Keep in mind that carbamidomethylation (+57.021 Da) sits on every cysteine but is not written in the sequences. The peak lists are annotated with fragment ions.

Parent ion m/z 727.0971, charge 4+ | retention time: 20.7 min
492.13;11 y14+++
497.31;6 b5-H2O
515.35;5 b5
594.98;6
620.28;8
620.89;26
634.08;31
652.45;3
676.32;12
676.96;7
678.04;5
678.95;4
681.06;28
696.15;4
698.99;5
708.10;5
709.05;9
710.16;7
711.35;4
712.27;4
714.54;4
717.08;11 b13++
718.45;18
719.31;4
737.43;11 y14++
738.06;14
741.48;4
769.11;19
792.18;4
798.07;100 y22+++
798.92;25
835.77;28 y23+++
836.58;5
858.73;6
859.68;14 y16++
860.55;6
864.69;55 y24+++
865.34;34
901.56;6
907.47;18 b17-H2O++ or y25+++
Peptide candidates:
#1 DAQSLSEDRGEDEPSSQPVTSQTVSKK: good
Chemical formula: C117H193N35O51; Monoisotopic mass: 2904.3585 Da; Share of listed intensity explained: 45%; Protein: Torsin-1A-interacting protein 1 (Tor1aip1, Q5PQX1); Protein's organism: Rattus norvegicus; Measured neutral mass: 2904.359 Da; Order taken from the database: D1-Q3, S6-E11, D12-E13, P14-K27

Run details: Biological source: Rattus norvegicus. The sample: material: neonatal rat cardiomyocytes, membrane protein fraction. The protease used was trypsin. The instrument was Orbitrap Fusion Lumos. Fragment masses are of low resolution, good to about 0.5 m/z.